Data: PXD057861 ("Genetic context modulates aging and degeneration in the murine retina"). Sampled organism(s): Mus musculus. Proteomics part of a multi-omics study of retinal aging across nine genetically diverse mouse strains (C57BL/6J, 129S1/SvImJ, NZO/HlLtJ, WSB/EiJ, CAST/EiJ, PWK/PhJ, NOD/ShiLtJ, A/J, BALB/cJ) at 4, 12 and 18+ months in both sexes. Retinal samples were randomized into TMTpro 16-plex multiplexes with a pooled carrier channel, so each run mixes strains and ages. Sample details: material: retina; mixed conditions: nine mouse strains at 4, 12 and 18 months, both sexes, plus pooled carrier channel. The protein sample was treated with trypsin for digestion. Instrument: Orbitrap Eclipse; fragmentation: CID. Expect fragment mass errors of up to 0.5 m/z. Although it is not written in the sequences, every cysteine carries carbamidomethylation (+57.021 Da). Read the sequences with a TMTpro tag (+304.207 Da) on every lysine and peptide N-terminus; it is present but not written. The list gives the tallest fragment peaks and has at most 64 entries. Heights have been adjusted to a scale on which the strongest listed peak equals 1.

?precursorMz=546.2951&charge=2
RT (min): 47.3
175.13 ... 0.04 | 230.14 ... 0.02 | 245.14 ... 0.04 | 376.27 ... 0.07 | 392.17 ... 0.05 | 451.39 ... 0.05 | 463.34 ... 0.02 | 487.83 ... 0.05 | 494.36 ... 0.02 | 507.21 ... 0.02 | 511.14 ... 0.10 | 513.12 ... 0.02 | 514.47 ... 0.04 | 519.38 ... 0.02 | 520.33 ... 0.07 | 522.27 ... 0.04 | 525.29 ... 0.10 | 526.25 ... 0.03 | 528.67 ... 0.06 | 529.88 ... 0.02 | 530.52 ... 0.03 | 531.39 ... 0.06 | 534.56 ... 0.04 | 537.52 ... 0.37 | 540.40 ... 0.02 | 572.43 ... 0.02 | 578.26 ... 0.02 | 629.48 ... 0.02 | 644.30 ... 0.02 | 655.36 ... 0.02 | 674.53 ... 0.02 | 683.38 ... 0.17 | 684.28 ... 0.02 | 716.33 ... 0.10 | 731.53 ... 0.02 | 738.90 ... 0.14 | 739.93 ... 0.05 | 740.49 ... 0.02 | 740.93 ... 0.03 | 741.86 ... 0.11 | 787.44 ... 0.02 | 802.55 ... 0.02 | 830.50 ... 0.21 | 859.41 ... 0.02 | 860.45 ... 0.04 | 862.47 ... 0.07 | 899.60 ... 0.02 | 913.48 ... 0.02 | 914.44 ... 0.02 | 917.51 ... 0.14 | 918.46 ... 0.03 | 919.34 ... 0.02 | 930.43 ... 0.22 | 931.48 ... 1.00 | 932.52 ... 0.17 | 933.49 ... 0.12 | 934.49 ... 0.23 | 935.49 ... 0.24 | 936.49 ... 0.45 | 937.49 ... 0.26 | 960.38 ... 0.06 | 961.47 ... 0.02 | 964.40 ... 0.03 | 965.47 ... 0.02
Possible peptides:
#1 ASGYFSR, probability 99%
Modified residues: only the fixed ones
Chemical formula: C43[13C]7H75N11[15N]2O14
Precursor mass error: +2.2 ppm
Explained intensity: 25%
Backbone bonds with an ion: 6 of 6
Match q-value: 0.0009
Species: Mus musculus
Order taken from the database: none
Marked peaks: 175.13 [y1+]; 245.14 [y2-NH3+]; 376.27 [b1+]; 392.17 [y3-NH3+]; 463.34 [b2+]; 520.33 [b3+]; 537.52 [p-H2O++]; 572.43 [y4+]; 655.36 [a4+]; 683.38 [b4+]; 684.28 [b4+ iso1]; 716.33 [y6+]; 830.50 [b5+]; 899.60 [b6-H2O+]; 917.51 [b6+]; 918.46 [b6+ iso1]